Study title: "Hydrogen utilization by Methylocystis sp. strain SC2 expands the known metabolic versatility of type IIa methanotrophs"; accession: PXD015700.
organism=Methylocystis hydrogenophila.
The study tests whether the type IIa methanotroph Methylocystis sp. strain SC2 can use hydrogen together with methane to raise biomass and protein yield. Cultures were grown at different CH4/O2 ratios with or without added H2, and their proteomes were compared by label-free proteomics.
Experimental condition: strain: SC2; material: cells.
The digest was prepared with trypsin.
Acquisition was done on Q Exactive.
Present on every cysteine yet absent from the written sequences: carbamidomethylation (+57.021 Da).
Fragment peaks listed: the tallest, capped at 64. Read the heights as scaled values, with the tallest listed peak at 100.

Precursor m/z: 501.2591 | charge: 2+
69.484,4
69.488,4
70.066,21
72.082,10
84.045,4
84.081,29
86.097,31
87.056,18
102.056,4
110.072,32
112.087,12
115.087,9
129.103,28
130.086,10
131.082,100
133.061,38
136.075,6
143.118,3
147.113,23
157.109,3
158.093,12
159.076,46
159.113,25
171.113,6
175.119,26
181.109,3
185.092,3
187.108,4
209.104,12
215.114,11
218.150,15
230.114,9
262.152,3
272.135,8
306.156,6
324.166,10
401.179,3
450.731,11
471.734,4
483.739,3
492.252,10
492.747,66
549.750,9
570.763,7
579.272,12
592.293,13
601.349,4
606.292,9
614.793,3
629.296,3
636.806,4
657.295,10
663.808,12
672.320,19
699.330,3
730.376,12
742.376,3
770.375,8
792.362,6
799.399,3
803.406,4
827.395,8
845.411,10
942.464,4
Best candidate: RDEAQGIGR
Confidence in the match: 0.99
PTMs: none
Molecular formula: C39H68N16O15
Mass error: -1.4 ppm
Matched intensity: 29%
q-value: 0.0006
Protein match: ATP synthase subunit b (atpF, A0ABX6EFS8)
Location: 122-130
Neutral mass: 1000.504 Da
Residues the ladder does not order: A4-G6
Labelled peaks:
175.119 y1
601.349 y6
730.376 y7
845.411 y8
272.135 b2
401.179 b3
657.295 b6
770.375 b7
827.395 b8
157.109 y1-H2O
158.093 y1-NH3
215.114 y2-NH3
629.296 a6
799.399 a8
492.252 precursor-H2O++
492.747 precursor-NH3++
84.045 immonium E-H2O
86.097 immonium L/I
102.056 immonium E
112.087 immonium R-NH3